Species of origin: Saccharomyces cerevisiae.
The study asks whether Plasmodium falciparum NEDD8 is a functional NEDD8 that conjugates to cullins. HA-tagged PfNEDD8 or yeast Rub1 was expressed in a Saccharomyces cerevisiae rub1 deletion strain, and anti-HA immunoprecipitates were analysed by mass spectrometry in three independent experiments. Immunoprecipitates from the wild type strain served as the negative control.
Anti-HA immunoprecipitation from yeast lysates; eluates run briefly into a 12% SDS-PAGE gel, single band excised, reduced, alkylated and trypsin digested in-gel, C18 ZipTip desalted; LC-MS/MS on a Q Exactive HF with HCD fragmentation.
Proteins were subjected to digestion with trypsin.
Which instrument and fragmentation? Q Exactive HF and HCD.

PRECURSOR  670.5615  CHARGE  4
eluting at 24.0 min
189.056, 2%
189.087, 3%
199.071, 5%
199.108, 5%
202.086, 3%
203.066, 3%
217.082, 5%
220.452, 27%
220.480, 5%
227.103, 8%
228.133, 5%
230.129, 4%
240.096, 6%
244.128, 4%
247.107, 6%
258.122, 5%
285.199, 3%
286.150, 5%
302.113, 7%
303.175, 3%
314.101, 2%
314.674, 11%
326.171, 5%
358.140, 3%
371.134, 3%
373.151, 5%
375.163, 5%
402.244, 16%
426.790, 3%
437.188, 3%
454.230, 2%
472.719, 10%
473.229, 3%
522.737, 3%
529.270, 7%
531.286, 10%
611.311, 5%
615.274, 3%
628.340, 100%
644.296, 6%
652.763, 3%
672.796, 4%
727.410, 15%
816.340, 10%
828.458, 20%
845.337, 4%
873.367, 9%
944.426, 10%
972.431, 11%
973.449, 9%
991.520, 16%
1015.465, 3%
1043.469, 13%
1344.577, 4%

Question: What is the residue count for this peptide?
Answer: Number of residues: 23.

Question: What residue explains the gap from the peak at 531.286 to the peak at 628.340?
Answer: The gap is 97.054, which matches proline (P), residue mass 97.053.

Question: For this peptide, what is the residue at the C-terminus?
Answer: R, arginine.

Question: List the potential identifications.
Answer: RKEDDGDGVAWDSEQYTVPEVQR 0.99

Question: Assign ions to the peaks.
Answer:
internal SE-CO 189.087
internal SE-H2O 199.071
internal PE-CO 199.108
internal DS 203.066
internal SE 217.082
internal PE 227.103
internal VQ 228.133
internal AW-CO 230.129
internal AW 258.122
b2 285.199
y2-NH3 286.150
internal WD 302.113
y2 303.175
y5++ 314.674
internal VPE 326.171
internal AWD 373.151
y3 402.244
b8++ 437.188
internal PEVQ 454.230
b4 529.270
y4 531.286
y5-NH3 611.311
b11++ 615.274
y5 628.340
b5 644.296
b12++ 672.796
y6 727.410
b7 816.340
y7 828.458
b8 873.367
b9 972.431
y8 991.520
b10 1043.469
b12 1344.577

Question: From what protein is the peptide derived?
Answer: 3-isopropylmalate dehydrogenase (LEU2, P04173), residues 147 to 169.